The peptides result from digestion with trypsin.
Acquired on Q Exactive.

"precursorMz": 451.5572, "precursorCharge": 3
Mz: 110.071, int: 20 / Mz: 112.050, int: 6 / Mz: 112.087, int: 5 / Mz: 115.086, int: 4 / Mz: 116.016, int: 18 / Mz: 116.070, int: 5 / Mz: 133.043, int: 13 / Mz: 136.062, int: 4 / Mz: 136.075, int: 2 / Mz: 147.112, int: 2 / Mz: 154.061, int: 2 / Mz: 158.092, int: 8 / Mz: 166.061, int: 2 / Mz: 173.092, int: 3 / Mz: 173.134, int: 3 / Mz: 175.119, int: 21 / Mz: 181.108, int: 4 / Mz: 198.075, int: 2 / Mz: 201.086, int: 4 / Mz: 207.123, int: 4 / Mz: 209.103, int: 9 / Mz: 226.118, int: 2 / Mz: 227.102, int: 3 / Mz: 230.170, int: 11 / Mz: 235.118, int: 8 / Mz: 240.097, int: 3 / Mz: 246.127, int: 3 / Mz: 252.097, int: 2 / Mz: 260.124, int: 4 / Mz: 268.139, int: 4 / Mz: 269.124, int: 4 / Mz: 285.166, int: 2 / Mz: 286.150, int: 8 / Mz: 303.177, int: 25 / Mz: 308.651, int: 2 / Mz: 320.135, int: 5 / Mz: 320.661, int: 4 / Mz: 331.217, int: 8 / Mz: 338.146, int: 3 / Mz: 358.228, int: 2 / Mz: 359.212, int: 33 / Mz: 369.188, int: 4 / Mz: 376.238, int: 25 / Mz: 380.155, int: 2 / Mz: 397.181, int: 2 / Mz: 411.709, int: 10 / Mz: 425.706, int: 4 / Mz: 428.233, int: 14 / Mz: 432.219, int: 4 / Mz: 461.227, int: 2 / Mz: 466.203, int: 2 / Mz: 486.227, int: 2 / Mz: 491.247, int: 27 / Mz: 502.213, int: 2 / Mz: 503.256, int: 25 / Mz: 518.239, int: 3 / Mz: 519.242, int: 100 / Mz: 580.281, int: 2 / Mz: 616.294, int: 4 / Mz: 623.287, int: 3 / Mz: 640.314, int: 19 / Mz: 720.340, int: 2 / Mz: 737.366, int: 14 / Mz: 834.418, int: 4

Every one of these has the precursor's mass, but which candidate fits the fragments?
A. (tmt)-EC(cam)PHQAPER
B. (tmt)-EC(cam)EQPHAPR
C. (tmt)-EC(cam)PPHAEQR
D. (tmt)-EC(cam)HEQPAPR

C.

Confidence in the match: very strong, 99%
Fragment matches:
175.119	y1+
303.177	y2+
432.219	y3+
503.256	y4+
640.314	y5+
320.661	y5++
737.366	y6+
369.188	y6++
834.418	y7+
359.212	b1+
519.242	b2+
616.294	b3+
425.706	b5++
461.227	b6++
158.092	y1-NH3+
285.166	y2-H2O+
286.150	y2-NH3+
486.227	y4-NH3+
623.287	y5-NH3+
720.340	y6-NH3+
331.217	a1+
491.247	a2+
173.092	internal AE-CO
181.108	internal HA-CO
201.086	internal AE
207.123	internal PH-CO
209.103	internal HA
235.118	internal PH
320.135	internal HAE-H2O
338.146	internal HAE
466.203	internal HAEQ
110.071	imm(H)
112.087	imm(R-NH3)
133.043	imm(C(cam))
230.170	tag ion